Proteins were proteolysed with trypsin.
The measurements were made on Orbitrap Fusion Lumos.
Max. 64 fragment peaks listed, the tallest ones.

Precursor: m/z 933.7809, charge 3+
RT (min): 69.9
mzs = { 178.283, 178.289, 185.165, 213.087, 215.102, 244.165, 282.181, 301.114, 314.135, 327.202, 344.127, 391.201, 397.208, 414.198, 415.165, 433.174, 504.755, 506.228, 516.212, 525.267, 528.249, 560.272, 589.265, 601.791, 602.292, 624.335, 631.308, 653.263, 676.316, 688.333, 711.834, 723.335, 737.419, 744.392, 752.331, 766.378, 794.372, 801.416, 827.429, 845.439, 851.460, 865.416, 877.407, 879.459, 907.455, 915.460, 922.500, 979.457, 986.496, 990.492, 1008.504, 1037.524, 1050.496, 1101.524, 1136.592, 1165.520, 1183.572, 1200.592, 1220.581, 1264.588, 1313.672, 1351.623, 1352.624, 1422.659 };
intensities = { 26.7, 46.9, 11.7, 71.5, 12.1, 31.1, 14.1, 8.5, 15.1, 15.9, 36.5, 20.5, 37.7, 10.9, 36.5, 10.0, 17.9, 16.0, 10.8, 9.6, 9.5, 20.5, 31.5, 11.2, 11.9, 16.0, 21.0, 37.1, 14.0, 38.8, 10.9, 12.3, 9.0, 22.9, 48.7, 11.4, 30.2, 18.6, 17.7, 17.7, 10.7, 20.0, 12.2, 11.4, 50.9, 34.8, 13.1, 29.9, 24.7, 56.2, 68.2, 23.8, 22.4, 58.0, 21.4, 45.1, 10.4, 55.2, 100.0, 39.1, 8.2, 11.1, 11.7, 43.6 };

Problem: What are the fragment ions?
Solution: 213.087 is internal PD | 215.102 is internal VD | 244.165 is y2 | 282.181 is internal PLA | 301.114 is internal DAN | 314.135 is internal TPD | 327.202 is y3-CH4SO | 344.127 is internal PDM | 391.201 is y3 | 397.208 is internal PLAD | 414.198 is internal DANL | 415.165 is internal PDMA | 506.228 is y4 | 528.249 is internal PDMAI | 560.272 is b5 | 589.265 is y5-CH4SO | 631.308 is internal PLADYA | 653.263 is y5 | 688.333 is y6-CH4SO | 723.335 is b6 | 752.331 is y6 | 766.378 is a7 | 794.372 is b7 | 801.416 is y7-CH4SO | 865.416 is y7 | 879.459 is a8 | 907.455 is b8 | 915.460 is y8-CH4SO | 979.457 is y8 | 986.496 is y9-CH4SO | 990.492 is b9-H2O | 1008.504 is b9 | 1050.496 is y9 | 1101.524 is y10-CH4SO | 1165.520 is y10 | 1200.592 is y11-CH4SO | 1220.581 is b11 | 1264.588 is y11 | 1313.672 is y12-CH4SO | 1351.623 is b12 | 1352.624 is b12 13C | 1422.659 is b13

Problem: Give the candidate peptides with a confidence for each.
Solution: YPLADYALTPDMAIVDANLVM[Oxidation]DM[Oxidation]PK
Estimated confidence: high, 98%
Competing matches: n/a

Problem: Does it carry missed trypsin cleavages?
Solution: Count: 0.

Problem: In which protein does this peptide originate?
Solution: Bifunctional aldehyde-alcohol dehydrogenase AdhE (adhE, P0A9Q8), residues 620 to 644.

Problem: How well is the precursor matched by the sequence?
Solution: Theoretical m/z = 933.7812, thus error = -0.3 ppm.